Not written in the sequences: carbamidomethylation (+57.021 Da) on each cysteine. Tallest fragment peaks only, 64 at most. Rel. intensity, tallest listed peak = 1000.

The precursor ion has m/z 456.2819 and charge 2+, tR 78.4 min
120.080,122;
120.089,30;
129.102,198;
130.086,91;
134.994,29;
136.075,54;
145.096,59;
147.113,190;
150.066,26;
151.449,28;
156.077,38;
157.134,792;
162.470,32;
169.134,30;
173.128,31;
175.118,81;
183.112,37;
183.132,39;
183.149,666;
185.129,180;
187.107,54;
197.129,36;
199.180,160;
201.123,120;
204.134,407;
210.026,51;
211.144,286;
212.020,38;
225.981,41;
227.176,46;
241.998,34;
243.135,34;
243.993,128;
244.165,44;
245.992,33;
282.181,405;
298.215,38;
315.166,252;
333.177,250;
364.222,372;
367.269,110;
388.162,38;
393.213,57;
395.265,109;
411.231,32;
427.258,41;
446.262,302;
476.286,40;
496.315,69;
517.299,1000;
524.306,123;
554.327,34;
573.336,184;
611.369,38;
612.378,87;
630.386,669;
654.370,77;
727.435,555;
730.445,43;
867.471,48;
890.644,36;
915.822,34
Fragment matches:
147.113  y1 +K
204.134  y2 +G
333.177  y3 +E
446.262  y4 +L
517.299  y5 +A
630.386  y6 +L
727.435  y7 +P
364.222  y7(2+)
185.129  b2 +AI
282.181  b3 +P
395.265  b4 +L
129.102  y1-18
130.086  y1-17
187.107  y2-17
315.166  y3-18
612.378  y6-18
157.134  a2
367.269  a4
183.149  IP-28 internal
211.144  IP internal
243.135  LE internal
298.215  LAL internal
427.258  LALE internal
524.306  PLALE internal
Top candidate: AIPLALEGK [very strong, 99%]
Modified residues: none; Chemical formula: C42H74N10O12; Calculated monoisotopic mass: 910.5488 Da; Share of listed intensity explained: 77%; Bond coverage: 7 of 8; Protein match: Probable ATP-dependent RNA helicase DDX56 (DDX56, Q9NY93); Observed mass: 910.549 Da; Residues the ladder does not order: A1-I2

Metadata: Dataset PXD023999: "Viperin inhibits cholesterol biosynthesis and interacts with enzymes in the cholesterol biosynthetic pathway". Species of origin: Homo sapiens. Experimental condition: strain: HEK293T; material: cells; genotype: 3x-FLAG empty vector; treatment: anti-FLAG pull-down; extract: anti-FLAG immunoprecipitation. Digestion was done with trypsin. Data were collected with HCD fragmentation on Orbitrap Fusion.